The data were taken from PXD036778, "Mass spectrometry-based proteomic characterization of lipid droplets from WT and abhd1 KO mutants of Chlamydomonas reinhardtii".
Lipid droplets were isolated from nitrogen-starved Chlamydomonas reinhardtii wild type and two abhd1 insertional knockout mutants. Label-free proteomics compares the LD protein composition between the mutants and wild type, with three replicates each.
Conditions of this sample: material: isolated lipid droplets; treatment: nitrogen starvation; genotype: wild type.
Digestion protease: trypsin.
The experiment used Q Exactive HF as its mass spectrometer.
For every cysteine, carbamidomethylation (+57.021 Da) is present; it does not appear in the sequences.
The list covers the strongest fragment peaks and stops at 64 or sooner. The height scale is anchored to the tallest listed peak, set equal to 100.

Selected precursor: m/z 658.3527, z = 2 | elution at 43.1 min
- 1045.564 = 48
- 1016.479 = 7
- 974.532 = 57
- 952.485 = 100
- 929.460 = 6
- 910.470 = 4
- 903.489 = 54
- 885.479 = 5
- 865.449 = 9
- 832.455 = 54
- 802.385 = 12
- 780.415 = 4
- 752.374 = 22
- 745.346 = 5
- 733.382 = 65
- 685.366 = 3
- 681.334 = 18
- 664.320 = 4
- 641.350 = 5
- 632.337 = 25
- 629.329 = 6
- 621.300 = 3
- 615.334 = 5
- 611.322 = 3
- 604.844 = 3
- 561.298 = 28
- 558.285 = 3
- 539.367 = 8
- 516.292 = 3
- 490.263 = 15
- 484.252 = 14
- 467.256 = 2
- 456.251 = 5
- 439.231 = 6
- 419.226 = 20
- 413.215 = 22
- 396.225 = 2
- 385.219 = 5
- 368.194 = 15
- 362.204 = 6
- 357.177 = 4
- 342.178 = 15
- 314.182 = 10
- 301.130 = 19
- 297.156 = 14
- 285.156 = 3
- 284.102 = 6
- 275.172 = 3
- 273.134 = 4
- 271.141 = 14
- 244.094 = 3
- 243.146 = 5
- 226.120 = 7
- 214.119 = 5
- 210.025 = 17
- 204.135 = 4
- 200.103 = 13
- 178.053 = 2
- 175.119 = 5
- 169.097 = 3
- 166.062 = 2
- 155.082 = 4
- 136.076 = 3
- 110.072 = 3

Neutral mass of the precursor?
1314.691 Da. Working: subtract the proton mass 1.00728 from the m/z, then multiply by 2.

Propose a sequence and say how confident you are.
GAAAAAAVTAAAGSAGK
Conf.: 99%

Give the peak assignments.
733.38 (y(9)), 974.53 (y(12)), 832.46 (y(10)), 903.49 (y(11)), 1045.56 (y(13)), 561.30 (y(7)), 632.34 (y(8)), 413.22 (b(6)), 419.23 (y(5)), 490.26 (y(6)), 342.18 (b(5)), 484.25 (b(7)), 271.14 (b(4)), 200.10 (b(3)), 314.18 (a(5)), 362.20 (y(4)), 243.15 (a(4)), 214.12 (AAA internal), 385.22 (a(6)), 885.48 (y(11)-H2O), 204.14 (y(2)), 275.17 (y(3)), 285.16 (AAAA internal)

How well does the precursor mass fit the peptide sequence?
The computed m/z is 658.3519; the error is therefore +1.3 ppm.

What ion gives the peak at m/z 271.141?
That's b(4) at m/z 271.141, in other words the first 4 residues (GAAA), charge 1+.